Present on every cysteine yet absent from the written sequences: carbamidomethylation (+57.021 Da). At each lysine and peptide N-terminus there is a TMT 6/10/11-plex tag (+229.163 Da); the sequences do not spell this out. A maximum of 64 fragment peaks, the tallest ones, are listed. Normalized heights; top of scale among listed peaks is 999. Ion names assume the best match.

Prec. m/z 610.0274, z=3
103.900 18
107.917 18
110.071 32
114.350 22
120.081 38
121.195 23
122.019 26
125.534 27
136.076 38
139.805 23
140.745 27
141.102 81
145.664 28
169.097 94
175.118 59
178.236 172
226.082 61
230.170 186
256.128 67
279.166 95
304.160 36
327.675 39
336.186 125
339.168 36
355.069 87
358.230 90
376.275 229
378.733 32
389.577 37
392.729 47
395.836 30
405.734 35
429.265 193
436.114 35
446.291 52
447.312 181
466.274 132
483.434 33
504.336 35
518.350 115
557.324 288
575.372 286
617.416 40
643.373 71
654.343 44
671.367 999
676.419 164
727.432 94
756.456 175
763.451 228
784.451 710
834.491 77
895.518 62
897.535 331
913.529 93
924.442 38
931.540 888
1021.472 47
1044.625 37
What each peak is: 671.367 [b5]; 931.540 [y8]; 784.451 [b6]; 897.535 [b7]; 557.324 [b4]; 575.372 [y4]; 376.275 [y1]; 763.451 [y6]; 429.265 [b3]; 230.170 [whole tag]; 447.312 [y2]; 756.456 [a6]; 676.419 [y5]; 466.274 [y8++]; 518.350 [y3]; 169.097 [int PA]; 913.529 [y8-H2O]; 358.230 [b2]; 141.102 [int PA-CO]; 834.491 [y7]; 643.373 [a5]; 256.128 [int PAS]; 654.343 [b5-NH3]; 1044.625 [y9]
Proposed sequence: GAAQNIIPASTGAAK
ID confidence: very high
Also possible: none
Modifications: only the fixed ones
Formula: C74[13C]8H140N20[15N]2O24
Monoisotopic mass: 1827.0620 Da
Explained intensity: 78%
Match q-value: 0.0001
Measured neutral mass: 1827.060 Da
Order not shown by the fragments: G1-A2

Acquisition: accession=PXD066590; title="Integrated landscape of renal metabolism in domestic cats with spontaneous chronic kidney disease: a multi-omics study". Material from Felis catus was analysed. Experimental condition: material: kidney medulla. Proteins were cut into peptides with trypsin. MS/MS acquired on Orbitrap Fusion Lumos.